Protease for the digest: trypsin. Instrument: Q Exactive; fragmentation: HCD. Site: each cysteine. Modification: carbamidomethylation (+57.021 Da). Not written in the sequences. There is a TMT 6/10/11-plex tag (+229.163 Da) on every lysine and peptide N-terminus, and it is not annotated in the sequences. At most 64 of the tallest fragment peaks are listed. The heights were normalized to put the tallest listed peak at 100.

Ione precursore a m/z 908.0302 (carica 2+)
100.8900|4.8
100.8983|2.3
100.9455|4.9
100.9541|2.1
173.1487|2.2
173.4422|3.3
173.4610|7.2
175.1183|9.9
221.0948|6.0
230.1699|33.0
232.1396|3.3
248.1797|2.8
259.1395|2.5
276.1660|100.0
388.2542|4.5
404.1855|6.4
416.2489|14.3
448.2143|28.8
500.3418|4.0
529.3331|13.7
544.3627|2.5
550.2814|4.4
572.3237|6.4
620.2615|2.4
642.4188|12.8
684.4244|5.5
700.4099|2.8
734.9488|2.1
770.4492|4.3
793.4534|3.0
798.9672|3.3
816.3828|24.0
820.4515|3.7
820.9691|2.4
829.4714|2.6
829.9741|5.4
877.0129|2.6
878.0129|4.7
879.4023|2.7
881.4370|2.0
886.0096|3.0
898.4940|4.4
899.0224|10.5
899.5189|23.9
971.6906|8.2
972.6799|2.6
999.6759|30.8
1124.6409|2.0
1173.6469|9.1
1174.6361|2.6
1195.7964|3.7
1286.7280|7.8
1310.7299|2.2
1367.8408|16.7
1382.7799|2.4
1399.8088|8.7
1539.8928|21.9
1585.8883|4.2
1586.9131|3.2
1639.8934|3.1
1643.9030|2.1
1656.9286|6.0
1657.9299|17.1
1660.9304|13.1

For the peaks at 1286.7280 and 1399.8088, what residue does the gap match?
The spacing of 113.0808 matches leucine or isoleucine (L/I), whose residue mass is 113.0841.

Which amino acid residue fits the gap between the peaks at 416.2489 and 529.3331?
A gap of 113.0842 fits leucine or isoleucine (L/I), residue mass 113.0841.

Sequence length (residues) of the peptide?
Its length is 12 residues.

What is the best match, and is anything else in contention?
WLLKPVGDGDTR (near certain)

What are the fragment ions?
y1 175.1183
tag ion 230.1699
y2-NH3 259.1395
y2 276.1660
a1 388.2542
b1 416.2489
y4 448.2143
b2 529.3331
y6 620.2615
b3 642.4188
b8 2+ 684.4244
y11 2+ 700.4099
b10 2+ 770.4492
y8 816.3828
b11 2+ 820.9691
p-H2O 2+ 899.0224
p-NH3 2+ 899.5189
b4 999.6759
y9 1173.6469
b6 1195.7964
y10 1286.7280
b8 1367.8408
y11-NH3 1382.7799
y11 1399.8088
b10 1539.8928